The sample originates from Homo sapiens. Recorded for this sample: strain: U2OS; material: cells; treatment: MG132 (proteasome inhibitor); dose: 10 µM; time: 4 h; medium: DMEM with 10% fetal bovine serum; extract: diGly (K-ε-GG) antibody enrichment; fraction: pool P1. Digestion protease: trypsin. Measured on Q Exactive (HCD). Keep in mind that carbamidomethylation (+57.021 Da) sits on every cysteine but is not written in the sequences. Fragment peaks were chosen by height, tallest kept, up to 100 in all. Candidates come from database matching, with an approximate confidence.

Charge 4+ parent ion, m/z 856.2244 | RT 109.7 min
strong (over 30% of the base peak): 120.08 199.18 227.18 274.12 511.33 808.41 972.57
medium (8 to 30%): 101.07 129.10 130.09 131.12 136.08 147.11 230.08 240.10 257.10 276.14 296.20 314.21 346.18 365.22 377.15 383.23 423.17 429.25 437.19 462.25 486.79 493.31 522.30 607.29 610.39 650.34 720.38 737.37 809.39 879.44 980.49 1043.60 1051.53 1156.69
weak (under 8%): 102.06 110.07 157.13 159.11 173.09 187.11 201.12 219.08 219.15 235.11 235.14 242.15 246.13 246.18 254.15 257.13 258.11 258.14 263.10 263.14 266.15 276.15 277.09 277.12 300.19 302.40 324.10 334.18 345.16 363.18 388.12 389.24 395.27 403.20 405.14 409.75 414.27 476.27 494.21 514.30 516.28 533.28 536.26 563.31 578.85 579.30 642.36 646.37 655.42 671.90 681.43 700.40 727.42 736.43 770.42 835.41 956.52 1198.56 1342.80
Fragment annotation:
  147.11 y(1)
  246.18 y(2)
  159.11 y(3)²⁺
  414.27 y(4)
  511.33 y(5)
  610.39 y(6)
  681.43 y(7)
  409.75 y(8)²⁺
  972.57 y(10)
  486.79 y(10)²⁺
  1043.60 y(11)
  522.30 y(11)²⁺
  1156.69 y(12)
  578.85 y(12)²⁺
  1342.80 y(14)
  671.90 y(14)²⁺
  227.18 b(2)
  314.21 b(3)
  655.42 b(5)
  129.10 y(1)-H2O
  130.09 y(1)-NH3
  300.19 y(3)-NH3
  727.42 y(15)-NH3²⁺
  296.20 b(3)-H2O
  395.27 b(4)-H2O
  199.18 a(2)
  187.11 SV internal
  201.12 LS internal
  230.08 DN internal
  242.15 LQ internal
  257.13 QQ internal
  266.15 PPA internal
  276.14 QF internal
  363.18 APGH internal
  365.22 AVPP internal
  377.15 DNF internal
  429.25 SVK(gg) internal
  462.25 PGHAV internal
  514.30 K(gg)GTL internal
  101.07 immonium Q
  110.07 immonium H
  120.08 immonium F
Likeliest peptide: LLSVK(gg)GTLQQFVDNFFQSVLAPGHAVPPAVK
Est. probability: 0.99
Chemical formula: C159H249N41O43; Calculated mass: 3420.8558 Da; Explained intensity: 54%; Protein match: Plexin-B2 (PLXNB2, O15031); Residues the ladder does not order: V4-K5, G6-Q17, S18-V19, P22-G23
Another precursor seems to contribute: LCYVALDFEQEM(ox)ATAASSSSLEK/3 at m/z 856.06, with b(2) 274.12, y(2) 276.15, y(3) 389.24, b(3) 437.19, y(4) 476.27, b(4) 536.26, y(5) 563.31, b(5) 607.29, y(6) 650.34, b(6) 720.38, y(7) 737.37, y(8) 808.41, b(7) 835.41, y(9) 879.44, y(10) 980.49, y(11) 1051.53, y(12) 1198.56